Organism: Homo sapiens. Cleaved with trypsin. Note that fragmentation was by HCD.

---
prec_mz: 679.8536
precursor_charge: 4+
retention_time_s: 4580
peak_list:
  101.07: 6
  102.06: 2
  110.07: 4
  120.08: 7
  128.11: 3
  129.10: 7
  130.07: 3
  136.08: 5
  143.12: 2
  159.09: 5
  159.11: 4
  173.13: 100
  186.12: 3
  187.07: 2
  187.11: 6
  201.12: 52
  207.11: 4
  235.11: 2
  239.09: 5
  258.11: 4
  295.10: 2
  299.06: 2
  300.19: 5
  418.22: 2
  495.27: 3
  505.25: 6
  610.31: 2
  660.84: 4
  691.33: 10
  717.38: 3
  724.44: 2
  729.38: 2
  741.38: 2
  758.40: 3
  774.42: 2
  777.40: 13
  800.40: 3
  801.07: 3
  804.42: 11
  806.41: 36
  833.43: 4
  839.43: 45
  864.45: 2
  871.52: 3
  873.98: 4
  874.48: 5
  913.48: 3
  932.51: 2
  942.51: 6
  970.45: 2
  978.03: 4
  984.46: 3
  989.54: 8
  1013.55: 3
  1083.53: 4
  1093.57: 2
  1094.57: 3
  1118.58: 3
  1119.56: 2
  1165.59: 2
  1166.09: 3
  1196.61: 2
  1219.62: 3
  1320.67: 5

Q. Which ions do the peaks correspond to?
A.
418.22,y3
505.25,y4
691.33,y5
804.42,y6
932.51,y7
989.54,y8
495.27,y8^2
1118.58,y9
1219.62,y10
610.31,y10^2
1320.67,y11
660.84,y11^2
717.38,y12^2
873.98,y15^2
942.51,y16^2
978.03,y17^2
1093.57,y19^2
729.38,y19^3
758.40,y20^3
1165.59,y21^2
777.40,y21^3
806.41,y22^3
839.43,y23^3
201.12,b2
300.19,b3
970.45,b10
864.45,b17^2
173.13,a2
159.11,internal-VS-28
186.12,internal-GK
187.07,internal-EG
187.11,internal-VS
102.06,imm(E)
110.07,imm(H)
159.09,imm(W)
874.48,y15^2 iso1
1166.09,y21^2 iso1

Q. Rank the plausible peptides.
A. TVVSGSC(cam)AAHSLLITTEGKLWSWGR
Chance of being right: 0.99
Other candidates: -

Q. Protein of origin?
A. Protein RCC2 (RCC2, Q9P258), residues 152 to 176.

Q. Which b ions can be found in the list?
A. b2, b3, b10 and b17.

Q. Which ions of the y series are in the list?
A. y3, y4, y5, y6, y7, y8, y9, y10, y11, y12, y15, y16, y17, y19, y20, y21, y22 and y23.